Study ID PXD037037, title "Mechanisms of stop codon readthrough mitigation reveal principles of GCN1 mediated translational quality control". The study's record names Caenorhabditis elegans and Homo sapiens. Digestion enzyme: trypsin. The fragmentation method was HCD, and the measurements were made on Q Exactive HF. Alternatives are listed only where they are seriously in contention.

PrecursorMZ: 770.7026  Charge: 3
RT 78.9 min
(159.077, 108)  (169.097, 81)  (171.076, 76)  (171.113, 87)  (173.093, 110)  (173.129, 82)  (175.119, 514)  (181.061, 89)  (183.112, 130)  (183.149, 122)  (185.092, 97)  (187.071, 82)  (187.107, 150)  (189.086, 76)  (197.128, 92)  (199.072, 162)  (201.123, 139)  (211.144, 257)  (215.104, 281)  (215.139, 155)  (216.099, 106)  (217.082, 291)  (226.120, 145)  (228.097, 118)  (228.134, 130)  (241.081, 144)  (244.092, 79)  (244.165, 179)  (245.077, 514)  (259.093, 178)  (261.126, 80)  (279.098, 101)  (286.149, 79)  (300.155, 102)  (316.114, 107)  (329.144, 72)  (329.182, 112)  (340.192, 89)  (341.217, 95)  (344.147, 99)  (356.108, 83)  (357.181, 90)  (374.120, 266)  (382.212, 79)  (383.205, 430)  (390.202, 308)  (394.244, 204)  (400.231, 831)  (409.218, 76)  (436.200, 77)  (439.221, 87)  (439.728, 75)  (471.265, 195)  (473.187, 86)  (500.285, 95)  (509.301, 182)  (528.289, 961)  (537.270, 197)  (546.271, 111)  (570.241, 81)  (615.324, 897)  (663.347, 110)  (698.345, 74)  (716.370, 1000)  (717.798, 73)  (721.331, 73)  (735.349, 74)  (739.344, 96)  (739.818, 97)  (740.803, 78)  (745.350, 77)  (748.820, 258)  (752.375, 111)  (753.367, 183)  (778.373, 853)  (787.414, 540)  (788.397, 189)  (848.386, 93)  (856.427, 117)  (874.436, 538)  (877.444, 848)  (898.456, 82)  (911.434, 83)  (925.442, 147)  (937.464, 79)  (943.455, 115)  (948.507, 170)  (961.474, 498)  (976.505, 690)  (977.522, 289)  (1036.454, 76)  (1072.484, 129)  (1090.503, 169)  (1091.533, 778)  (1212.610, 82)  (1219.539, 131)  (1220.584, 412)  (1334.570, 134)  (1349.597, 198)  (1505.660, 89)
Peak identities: 159.077: int(SA); 169.097: int(AP); 171.076: int(TS-H2O); 173.093: int(AT); 175.119: y1; 187.107: int(DV-CO); 189.086: int(TS); 197.128: int(IT-H2O); 199.072: int(ES-H2O); 215.104: int(DV); 215.139: int(IT); 216.099: int(SGA); 217.082: int(ES); 226.120: int(PQ); 241.081: int(EE-H2O); 245.077: int(DE); 259.093: int(EE); 279.098: int(YD); 286.149: b2; 344.147: int(VDE); 356.108: int(DEE-H2O); 374.120: int(DEE); 382.212: b3-NH3; 383.205: y3-NH3; 400.231: y3; 439.221: b7^2; 471.265: y4; 473.187: int(VDEE); 500.285: b4; 528.289: y5; 537.270: b9-H2O^2; 546.271: b9^2; 615.324: y6; 663.347: b5; 698.345: y7-H2O; 716.370: y7; 778.373: b6; 787.414: y8; 848.386: b15^2; 856.427: y9-H2O; 874.436: y9; 877.444: b7; 943.455: y10-H2O; 948.507: a8; 961.474: y10; 976.505: b8; 1072.484: y11-H2O; 1090.503: y11; 1091.533: b9; 1219.539: y12; 1220.584: b10; 1334.570: y13; 1349.597: b11; 1505.660: b13-H2O
Ranking:
* ERITYDVVDEESSATSGAPQR (prob. 98%)
Formula: C95H152N28O39
Theoretical neutral mass: 2309.0771 Da
Precursor error: +3.8 ppm
Matched intensity: 74%
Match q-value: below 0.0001
From protein: RNA-binding protein rnp-4 (rnp-4, Q21832)
Measured neutral mass: 2309.086 Da